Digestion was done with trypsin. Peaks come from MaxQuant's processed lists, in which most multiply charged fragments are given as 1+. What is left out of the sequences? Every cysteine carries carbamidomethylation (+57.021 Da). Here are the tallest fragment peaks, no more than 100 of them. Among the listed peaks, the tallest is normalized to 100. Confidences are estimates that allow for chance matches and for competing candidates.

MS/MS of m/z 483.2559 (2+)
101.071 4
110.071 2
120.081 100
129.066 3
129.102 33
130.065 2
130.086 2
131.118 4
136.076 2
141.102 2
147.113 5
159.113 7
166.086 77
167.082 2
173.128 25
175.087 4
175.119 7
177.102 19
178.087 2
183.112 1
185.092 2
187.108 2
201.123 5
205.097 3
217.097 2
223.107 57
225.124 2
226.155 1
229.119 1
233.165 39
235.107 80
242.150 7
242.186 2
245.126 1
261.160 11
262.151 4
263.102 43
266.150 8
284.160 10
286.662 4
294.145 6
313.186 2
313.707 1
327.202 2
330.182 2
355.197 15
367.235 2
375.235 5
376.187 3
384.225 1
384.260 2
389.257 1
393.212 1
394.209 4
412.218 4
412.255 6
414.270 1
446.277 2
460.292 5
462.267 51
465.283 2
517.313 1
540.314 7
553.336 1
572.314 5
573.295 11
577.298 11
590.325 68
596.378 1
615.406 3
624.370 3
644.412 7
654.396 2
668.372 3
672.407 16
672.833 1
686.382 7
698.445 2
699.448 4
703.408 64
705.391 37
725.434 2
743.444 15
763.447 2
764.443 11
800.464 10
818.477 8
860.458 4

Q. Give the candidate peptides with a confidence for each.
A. DFLQSLSR (confident)

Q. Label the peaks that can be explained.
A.
- 120.081: imm. F
- 235.107: a2
- 590.325: y5
- 703.408: y6
- 462.267: y4
- 263.102: b2
- 233.165: internal-FL-CO
- 173.128: internal-SL-CO
- 573.295: y5-NH3
- 261.160: internal-FL
- 686.382: y6-NH3
- 242.150: internal-LQ
- 175.119: y1
- 201.123: internal-SL
- 572.314: y5-H2O
- 375.235: y3
- 286.662: y5-H2O^2
- 101.071: imm. Q
- 262.151: y2
- 376.187: b3
- 245.126: y2-NH3
- 183.112: internal-SL-H2O

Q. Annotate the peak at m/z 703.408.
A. Assignment for m/z 703.408: y6, i.e. the last 6 residues (LQSLSR), charge 1+.

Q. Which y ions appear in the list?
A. y1, y2, y3, y4, y5 and y6.

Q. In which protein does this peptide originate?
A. Nuclear pore protein (LOC107832412, A0A1S4DRI0, Nicotiana tabacum), residues 147 to 154 (shared; other genes: 1).

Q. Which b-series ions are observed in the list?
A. b2 and b3.